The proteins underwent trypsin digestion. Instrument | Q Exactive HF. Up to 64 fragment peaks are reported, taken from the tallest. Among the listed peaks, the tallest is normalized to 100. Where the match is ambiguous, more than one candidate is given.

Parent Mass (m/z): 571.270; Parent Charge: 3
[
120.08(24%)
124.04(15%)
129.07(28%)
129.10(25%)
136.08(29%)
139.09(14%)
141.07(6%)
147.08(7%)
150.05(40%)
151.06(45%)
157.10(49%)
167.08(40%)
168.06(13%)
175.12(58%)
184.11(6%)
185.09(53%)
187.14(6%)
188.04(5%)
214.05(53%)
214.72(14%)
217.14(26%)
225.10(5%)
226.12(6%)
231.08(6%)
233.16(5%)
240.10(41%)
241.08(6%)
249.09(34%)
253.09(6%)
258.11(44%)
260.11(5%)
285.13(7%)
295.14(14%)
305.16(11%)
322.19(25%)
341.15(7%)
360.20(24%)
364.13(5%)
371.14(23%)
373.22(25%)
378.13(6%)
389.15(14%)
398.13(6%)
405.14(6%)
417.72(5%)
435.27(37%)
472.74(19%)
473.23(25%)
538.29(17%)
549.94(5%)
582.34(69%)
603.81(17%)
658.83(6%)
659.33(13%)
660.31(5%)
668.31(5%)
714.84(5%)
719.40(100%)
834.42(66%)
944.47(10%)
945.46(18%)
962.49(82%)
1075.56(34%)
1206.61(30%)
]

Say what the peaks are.
175.12 y_1, 322.19 y_2, 435.27 y_3, 582.34 y_4, 719.40 y_5, 360.20 y_5++, 834.42 y_6, 417.72 y_6++, 962.49 y_7, 1075.56 y_8, 538.29 y_8++, 1206.61 y_9, 603.81 y_9++, 249.09 b_2, 378.13 b_3, 305.16 y_2-NH3, 944.47 y_7-H2O, 945.46 y_7-NH3, 472.74 y_7-H2O++, 473.23 y_7-NH3++, 658.83 y_10-H2O++, 659.33 y_10-NH3++, 185.09 b_2-CH4SO, 231.08 b_2-H2O, 549.94 prec-CH4SO+++, 225.10 int DH-CO, 240.10 int EQ-H2O, 253.09 int DH, 258.11 int EQ, 260.11 int QM, 285.13 int HF, 371.14 int EQM-H2O, 389.15 int EQM, 405.14 int M[Oxidation]EQ, 120.08 imm(F)

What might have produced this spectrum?
TM[Oxidation]EQMIQDHFLFR
Confidence in the match: 0.99

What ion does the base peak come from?
The signal at m/z 719.40 is annotated y_5: the last 5 residues (HFLFR), charge 1+.